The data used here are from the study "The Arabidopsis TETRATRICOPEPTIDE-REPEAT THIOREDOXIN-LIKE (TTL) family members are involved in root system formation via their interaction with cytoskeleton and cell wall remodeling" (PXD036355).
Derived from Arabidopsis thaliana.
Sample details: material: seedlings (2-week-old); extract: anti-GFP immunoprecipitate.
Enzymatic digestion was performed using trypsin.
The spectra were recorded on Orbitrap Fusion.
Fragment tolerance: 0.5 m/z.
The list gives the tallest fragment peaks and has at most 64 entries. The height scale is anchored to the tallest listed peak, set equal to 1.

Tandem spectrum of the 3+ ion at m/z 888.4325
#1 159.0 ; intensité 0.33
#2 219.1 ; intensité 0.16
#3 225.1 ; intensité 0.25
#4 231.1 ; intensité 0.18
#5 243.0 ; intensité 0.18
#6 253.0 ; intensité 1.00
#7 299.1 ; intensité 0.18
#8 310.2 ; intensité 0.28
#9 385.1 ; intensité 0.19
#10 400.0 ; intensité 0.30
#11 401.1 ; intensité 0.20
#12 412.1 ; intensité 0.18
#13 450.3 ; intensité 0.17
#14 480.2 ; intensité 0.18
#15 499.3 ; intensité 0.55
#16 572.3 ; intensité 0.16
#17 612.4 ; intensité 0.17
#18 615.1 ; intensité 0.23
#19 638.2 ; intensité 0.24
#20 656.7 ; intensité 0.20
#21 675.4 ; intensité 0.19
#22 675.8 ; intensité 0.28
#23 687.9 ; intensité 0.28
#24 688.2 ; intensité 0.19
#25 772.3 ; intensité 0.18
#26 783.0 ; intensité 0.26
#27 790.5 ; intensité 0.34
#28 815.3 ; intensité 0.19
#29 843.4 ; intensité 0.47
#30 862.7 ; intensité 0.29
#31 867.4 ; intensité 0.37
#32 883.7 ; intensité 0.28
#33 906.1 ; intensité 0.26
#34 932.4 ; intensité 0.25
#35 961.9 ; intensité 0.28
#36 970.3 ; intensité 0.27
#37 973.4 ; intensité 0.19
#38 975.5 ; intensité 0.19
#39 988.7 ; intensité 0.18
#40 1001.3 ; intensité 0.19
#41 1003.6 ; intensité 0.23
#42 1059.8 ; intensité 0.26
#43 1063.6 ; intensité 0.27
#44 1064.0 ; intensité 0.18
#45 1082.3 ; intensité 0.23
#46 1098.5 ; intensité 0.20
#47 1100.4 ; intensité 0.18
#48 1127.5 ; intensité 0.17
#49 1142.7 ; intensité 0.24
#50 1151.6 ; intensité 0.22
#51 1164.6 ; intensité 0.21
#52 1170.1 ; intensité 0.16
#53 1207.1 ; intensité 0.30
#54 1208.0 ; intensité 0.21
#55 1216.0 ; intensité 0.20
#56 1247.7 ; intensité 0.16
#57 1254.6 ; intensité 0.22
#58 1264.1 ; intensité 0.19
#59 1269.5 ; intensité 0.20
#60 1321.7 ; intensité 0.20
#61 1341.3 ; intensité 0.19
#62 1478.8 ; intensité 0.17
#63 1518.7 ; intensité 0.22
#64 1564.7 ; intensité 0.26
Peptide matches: no peptide assigned
Observed mass: 2662.276 Da